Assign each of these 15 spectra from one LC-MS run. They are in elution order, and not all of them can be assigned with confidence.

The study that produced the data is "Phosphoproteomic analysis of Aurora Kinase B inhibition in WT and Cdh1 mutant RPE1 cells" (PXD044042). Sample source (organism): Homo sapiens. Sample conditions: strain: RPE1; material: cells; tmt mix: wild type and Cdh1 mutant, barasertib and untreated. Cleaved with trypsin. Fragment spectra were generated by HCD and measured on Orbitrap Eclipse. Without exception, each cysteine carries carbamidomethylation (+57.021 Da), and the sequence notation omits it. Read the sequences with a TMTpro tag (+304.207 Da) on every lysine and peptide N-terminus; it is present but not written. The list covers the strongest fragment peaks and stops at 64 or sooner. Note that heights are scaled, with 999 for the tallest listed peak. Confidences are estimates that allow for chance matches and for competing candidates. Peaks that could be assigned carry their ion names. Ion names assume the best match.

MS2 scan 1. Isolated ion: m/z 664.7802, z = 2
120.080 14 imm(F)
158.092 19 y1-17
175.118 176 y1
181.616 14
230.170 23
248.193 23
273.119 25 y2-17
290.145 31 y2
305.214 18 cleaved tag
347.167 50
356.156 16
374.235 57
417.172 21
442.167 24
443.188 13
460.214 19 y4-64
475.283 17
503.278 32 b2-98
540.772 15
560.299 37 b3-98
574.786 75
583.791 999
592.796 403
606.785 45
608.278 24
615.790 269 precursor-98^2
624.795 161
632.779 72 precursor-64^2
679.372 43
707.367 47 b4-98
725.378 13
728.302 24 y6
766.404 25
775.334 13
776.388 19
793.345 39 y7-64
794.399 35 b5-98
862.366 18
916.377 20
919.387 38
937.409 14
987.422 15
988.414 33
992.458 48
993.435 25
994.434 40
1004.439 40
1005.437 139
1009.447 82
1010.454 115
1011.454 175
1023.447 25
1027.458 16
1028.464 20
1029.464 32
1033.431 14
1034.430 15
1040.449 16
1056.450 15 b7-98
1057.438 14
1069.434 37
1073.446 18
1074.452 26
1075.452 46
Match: S[Phospho]EGFSM[Oxidation]DR
Estimated confidence: high
Precursor error: +1.4 ppm
Bonds covered: 3 of 7
Taxon: Homo sapiens

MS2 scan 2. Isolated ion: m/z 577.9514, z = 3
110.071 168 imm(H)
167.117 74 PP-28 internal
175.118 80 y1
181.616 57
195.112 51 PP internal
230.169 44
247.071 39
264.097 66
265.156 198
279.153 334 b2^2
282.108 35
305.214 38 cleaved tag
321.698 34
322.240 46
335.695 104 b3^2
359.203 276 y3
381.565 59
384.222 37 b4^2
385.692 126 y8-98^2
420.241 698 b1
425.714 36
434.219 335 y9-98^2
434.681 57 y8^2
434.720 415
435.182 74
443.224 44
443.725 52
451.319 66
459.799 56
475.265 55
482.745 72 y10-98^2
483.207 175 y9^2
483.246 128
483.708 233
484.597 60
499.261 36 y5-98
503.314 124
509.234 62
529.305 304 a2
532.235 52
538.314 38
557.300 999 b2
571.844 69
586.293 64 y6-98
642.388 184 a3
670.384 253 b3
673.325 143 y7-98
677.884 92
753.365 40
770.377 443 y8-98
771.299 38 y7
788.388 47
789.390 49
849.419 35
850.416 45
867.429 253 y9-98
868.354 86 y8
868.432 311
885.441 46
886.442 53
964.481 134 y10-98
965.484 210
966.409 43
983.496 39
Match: DHLPPPSSAS[Phospho]PSR
Estimated confidence: fairly high
Other possibilities: DHLPPPSS[Phospho]ASPSR - very low
Too few site-determining ions to place the modification firmly.
Precursor error: +0.6 ppm
Bonds covered: 8 of 12
Taxon: Homo sapiens

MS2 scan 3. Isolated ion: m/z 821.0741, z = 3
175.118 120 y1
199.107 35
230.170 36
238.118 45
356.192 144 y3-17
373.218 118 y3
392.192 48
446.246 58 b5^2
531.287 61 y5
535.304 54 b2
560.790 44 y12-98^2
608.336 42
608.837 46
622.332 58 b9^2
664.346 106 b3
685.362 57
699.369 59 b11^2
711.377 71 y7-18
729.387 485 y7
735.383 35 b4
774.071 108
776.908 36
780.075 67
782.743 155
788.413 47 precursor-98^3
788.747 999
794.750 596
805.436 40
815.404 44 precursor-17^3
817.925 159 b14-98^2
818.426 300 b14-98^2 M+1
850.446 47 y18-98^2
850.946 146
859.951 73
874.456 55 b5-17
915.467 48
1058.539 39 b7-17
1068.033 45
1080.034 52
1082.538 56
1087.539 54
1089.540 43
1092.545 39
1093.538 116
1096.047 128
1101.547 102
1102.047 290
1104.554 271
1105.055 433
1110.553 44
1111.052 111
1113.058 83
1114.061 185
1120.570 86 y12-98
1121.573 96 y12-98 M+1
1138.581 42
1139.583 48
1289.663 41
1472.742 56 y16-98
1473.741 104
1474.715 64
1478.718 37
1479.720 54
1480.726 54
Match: TEEARPSPAPGPGT[Phospho]PTGTPTR
Estimated confidence: high
Precursor error: +1.4 ppm
Bonds covered: 10 of 20
Taxon: Homo sapiens

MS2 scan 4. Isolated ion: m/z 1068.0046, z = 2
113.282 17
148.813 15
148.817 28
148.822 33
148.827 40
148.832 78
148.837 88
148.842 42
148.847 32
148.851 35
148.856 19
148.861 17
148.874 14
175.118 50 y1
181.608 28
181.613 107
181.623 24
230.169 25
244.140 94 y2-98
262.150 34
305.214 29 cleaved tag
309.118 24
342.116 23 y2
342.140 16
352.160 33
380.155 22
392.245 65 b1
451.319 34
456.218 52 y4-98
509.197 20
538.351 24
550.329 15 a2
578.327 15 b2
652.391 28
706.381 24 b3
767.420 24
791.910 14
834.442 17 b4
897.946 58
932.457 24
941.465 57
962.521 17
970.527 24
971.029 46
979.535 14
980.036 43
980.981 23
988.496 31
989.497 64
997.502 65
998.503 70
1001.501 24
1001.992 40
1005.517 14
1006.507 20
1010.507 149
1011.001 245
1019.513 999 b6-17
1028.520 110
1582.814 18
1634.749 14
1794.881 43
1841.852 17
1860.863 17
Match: SWQQTTFQNRPDS[Phospho]R
Estimated confidence: high
Precursor error: +1.3 ppm
Bonds covered: 6 of 13
Taxon: Homo sapiens

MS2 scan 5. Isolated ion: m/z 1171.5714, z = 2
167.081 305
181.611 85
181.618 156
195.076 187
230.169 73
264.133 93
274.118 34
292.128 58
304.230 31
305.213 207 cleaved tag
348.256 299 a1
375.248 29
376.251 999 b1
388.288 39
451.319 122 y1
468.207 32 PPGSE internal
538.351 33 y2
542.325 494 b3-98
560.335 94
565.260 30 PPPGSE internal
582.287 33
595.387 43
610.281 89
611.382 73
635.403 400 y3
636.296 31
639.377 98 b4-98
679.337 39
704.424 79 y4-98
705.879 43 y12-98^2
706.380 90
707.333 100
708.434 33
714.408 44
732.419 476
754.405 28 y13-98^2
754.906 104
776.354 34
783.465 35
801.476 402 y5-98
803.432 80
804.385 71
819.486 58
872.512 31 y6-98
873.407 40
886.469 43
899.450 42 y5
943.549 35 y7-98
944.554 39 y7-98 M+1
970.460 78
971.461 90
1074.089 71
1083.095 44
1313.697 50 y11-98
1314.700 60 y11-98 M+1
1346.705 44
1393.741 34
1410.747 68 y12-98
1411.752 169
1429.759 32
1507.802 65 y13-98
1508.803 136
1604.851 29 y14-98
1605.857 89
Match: APS[Phospho]PPPPGSEAAPS[Phospho]PSK
Estimated confidence: high
Precursor error: +1.2 ppm
Bonds covered: 5 of 16
Taxon: Homo sapiens

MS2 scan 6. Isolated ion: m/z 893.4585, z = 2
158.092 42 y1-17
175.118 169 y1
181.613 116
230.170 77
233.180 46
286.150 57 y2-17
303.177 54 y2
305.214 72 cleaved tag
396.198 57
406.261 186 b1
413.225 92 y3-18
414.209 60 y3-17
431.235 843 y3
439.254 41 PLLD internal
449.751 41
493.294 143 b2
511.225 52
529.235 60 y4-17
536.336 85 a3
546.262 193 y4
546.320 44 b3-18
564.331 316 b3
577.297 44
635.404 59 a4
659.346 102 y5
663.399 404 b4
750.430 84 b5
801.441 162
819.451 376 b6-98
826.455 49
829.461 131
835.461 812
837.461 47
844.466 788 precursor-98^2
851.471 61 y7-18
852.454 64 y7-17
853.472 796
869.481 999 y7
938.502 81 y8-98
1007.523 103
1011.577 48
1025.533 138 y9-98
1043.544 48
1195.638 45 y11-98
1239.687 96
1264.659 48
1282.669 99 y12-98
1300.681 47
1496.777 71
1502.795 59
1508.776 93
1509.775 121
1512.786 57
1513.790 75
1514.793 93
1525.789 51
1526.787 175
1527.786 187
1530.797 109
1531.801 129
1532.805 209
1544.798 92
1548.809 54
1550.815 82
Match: TSAVSS[Phospho]PLLDQQR
Estimated confidence: high
Precursor error: +1.7 ppm
Bonds covered: 11 of 12
Taxon: Homo sapiens

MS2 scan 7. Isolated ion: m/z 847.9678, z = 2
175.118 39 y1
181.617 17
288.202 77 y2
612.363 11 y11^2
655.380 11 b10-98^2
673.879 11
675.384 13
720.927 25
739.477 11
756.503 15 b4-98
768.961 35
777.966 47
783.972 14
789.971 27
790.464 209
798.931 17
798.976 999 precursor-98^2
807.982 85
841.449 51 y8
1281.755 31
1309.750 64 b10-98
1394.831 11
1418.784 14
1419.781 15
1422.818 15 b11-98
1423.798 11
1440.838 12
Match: S[Phospho]LLRPGQAAELR
Estimated confidence: fairly high
Precursor error: +0.6 ppm
Bonds covered: 4 of 11
Taxon: Homo sapiens

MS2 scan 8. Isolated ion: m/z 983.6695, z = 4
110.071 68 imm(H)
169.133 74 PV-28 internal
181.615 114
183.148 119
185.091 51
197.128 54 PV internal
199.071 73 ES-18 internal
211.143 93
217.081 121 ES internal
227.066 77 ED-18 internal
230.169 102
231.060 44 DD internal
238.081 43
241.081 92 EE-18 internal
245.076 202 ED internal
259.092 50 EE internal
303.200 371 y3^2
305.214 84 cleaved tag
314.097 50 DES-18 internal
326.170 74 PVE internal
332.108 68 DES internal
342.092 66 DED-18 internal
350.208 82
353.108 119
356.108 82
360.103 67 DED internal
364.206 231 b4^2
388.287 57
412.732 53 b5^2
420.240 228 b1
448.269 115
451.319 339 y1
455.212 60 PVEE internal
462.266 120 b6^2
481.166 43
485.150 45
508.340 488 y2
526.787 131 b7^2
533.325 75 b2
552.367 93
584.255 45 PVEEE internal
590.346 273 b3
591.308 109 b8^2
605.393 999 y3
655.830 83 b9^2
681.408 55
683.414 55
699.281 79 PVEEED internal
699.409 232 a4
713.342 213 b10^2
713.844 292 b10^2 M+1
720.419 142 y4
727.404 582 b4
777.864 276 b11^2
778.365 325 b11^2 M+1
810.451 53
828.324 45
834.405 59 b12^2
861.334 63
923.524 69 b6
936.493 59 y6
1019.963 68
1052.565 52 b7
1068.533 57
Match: DLGHPVEEEDELES[Phospho]GDQEDEDDESEDPGK
Estimated confidence: fairly high
Precursor error: +0.7 ppm
Bonds covered: 17 of 28
Taxon: Homo sapiens

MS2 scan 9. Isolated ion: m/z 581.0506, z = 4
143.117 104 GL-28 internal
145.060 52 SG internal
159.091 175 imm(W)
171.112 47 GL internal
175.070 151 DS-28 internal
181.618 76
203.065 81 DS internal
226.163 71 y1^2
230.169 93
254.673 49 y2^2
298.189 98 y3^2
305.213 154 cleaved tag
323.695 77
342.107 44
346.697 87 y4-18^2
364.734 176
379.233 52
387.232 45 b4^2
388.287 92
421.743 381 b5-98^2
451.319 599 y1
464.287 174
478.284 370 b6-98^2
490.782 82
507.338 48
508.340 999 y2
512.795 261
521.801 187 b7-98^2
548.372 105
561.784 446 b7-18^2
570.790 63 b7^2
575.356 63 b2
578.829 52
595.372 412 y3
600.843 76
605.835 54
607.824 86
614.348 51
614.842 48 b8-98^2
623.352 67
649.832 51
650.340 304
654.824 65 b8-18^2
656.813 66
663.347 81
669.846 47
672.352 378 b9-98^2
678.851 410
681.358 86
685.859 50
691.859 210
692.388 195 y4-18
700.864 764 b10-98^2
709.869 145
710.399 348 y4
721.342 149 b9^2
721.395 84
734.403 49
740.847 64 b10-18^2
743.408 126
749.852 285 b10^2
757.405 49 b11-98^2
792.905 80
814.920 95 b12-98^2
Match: NRPTS[Phospho]ISWDGLDSGK
Estimated confidence: fairly high
Precursor error: +1.0 ppm
Bonds covered: 9 of 14
Taxon: Homo sapiens

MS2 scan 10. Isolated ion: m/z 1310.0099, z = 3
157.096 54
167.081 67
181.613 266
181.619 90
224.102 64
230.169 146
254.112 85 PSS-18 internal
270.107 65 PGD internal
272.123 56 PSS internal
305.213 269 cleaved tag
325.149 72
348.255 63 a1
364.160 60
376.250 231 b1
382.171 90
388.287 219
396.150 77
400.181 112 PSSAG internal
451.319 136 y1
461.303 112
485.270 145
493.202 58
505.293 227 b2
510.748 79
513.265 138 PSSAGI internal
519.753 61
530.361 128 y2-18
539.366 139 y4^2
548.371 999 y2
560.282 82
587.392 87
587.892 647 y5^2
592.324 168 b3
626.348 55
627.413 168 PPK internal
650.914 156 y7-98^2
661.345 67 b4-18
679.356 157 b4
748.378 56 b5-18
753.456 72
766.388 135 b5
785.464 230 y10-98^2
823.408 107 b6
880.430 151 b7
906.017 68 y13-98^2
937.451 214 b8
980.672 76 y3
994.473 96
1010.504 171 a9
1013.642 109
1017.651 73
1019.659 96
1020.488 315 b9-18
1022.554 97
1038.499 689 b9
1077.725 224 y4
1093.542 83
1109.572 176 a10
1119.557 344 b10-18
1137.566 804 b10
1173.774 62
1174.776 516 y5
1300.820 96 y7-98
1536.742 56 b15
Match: AESSSGGGTVPSSAGILEQGPSPGDGS[Phospho]PPKPK
Estimated confidence: high
Precursor error: -0.1 ppm
Bonds covered: 16 of 31
Taxon: Homo sapiens

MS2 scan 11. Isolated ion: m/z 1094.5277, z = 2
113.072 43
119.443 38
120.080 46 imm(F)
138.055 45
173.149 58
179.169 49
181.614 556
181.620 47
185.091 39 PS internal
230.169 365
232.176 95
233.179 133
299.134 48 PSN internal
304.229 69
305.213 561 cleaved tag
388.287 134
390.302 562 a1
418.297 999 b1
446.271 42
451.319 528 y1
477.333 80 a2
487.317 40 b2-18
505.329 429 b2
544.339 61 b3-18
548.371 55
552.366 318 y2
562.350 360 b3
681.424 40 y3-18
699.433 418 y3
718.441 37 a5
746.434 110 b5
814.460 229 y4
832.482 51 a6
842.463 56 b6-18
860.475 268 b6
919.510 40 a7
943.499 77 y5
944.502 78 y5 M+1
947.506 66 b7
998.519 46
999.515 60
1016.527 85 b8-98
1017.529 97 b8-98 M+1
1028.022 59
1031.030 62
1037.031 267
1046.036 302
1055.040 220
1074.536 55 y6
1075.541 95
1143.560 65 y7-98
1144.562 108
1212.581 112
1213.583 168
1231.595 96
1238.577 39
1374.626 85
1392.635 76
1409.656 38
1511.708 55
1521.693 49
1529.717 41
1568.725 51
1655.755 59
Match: LSGPSNSS[Phospho]MEDFTK
Estimated confidence: high
Precursor error: -0.3 ppm
Bonds covered: 12 of 13
Taxon: Homo sapiens

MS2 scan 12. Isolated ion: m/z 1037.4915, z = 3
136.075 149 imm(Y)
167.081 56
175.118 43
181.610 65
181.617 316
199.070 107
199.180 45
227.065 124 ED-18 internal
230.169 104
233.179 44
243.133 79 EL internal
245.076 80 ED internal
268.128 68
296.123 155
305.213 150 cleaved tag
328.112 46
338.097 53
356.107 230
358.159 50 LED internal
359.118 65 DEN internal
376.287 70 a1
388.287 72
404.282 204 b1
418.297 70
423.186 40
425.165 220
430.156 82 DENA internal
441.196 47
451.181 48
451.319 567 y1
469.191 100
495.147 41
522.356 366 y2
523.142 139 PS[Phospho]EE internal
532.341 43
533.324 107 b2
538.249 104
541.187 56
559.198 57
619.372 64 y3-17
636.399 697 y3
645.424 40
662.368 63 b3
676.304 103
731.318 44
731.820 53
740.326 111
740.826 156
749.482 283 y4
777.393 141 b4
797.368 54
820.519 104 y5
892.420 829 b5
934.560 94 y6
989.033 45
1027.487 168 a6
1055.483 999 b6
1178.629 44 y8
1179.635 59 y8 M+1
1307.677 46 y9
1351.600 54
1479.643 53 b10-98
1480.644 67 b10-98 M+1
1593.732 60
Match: VEEDDYPS[Phospho]EELLEDENAINAK
Estimated confidence: high
Precursor error: +0.4 ppm
Bonds covered: 14 of 20
Taxon: Homo sapiens

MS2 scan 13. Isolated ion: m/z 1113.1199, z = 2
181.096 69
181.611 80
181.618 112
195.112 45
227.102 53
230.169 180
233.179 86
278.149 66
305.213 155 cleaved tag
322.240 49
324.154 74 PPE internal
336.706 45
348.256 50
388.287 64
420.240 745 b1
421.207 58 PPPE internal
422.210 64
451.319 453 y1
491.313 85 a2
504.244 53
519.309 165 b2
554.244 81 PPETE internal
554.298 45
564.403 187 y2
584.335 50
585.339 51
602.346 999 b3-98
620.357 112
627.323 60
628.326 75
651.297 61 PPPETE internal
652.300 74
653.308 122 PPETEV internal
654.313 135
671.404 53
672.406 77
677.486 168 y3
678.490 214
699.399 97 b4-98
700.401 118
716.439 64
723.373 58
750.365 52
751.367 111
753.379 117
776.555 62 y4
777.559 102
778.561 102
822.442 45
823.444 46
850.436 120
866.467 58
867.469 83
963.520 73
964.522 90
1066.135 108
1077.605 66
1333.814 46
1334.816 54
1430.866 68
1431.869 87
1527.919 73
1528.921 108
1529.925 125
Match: DVT[Phospho]PPPETEVVLIK
Estimated confidence: medium
Other possibilities: DVTPPPET[Phospho]EVVLIK - very low
Too few site-determining ions to place the modification firmly.
Taxon: Homo sapiens

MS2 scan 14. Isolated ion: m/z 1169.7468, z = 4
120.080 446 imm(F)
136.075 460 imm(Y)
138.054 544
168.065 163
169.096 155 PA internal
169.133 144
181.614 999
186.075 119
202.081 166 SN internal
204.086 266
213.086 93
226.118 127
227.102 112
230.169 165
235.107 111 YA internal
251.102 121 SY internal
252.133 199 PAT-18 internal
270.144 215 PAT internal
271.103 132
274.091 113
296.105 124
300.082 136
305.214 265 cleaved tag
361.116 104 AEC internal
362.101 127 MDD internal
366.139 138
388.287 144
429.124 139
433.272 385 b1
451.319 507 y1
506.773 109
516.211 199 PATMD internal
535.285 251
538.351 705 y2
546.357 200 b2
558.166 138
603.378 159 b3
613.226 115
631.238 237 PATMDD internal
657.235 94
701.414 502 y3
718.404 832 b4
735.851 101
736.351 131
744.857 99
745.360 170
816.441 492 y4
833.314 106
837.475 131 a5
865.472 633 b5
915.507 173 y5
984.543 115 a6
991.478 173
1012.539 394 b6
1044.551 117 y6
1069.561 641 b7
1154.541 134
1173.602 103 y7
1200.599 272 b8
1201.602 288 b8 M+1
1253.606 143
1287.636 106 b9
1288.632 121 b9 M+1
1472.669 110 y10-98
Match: QLGDFFGMSNSYAECYPATMDDMAVDS[Phospho]DEEVDYSK
Estimated confidence: medium
Other possibilities: QLGDFFGMSNS[Phospho]YAECYPATMDDMAVDSDEEVDYSK - very low; QLGDFFGMSNSYAECYPAT[Phospho]MDDMAVDSDEEVDYSK - very low; QLGDFFGMSNSY[Phospho]AECYPATMDDMAVDSDEEVDYSK - very low
Too few site-determining ions to place the modification firmly.
Taxon: Homo sapiens

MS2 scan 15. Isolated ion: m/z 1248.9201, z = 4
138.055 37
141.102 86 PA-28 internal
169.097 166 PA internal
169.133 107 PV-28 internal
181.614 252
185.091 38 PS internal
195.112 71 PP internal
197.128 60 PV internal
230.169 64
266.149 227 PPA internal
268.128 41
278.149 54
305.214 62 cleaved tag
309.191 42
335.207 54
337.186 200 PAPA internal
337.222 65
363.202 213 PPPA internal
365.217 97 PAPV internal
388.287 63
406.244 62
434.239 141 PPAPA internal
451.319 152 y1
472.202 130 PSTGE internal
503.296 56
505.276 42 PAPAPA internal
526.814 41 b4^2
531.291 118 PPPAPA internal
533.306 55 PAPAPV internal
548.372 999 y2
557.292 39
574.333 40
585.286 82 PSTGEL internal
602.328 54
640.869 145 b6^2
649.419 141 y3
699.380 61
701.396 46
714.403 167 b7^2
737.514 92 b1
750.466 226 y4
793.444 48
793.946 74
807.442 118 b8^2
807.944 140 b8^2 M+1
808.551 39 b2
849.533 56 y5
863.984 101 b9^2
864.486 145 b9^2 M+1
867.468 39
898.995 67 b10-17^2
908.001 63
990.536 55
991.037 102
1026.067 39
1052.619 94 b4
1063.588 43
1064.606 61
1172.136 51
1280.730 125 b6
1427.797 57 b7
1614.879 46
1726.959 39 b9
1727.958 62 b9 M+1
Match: KAEDLDFWLSTT[Phospho]PPPAPAPAPAPVPSTGELSVNTVTTPK
Estimated confidence: very low
Other possibilities: KAEDLDFWLSTTPPPAPAPAPAPVPSTGELS[Phospho]VNTVTTPK - very low; KAEDLDFWLSTTPPPAPAPAPAPVPS[Phospho]TGELSVNTVTTPK - very low; KAEDLDFWLSTTPPPAPAPAPAPVPST[Phospho]GELSVNTVTTPK - very low
Too few site-determining ions to place the modification firmly.